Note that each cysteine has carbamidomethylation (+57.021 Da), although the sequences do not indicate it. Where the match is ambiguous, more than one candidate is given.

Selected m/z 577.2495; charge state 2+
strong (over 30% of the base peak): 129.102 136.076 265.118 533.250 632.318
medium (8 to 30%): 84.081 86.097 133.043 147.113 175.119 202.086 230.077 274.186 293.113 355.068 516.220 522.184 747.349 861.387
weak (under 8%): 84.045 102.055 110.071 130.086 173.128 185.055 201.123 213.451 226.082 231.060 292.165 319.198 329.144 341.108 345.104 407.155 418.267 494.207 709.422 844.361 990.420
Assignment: YENDVPTCR - 99%
Modified residues: only the fixed ones
Elemental formula: C47H72N14O18S
Explained intensity: 70%
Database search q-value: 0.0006
Organism: Dreissena polymorpha
Measured neutral mass: 1152.484 Da
Assignments: {"imm E-H2O": 84.045, "imm E": 102.055, "imm C(cam)": 133.043, "imm Y": 136.076, "y1": 175.119, "int(ND)": 230.077, "a2": 265.118, "b2": 293.113, "int(NDV)": 329.144, "b3": 407.155, "y4-NH3": 516.220, "b4": 522.184, "y4": 533.250, "y5": 632.318, "y6": 747.349, "y7-NH3": 844.361, "y7": 861.387, "y8": 990.420}

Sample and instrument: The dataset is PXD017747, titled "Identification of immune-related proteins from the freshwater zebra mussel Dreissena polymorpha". The material is from Dreissena polymorpha. The digesting enzyme was trypsin. Data acquired on Q Exactive HF.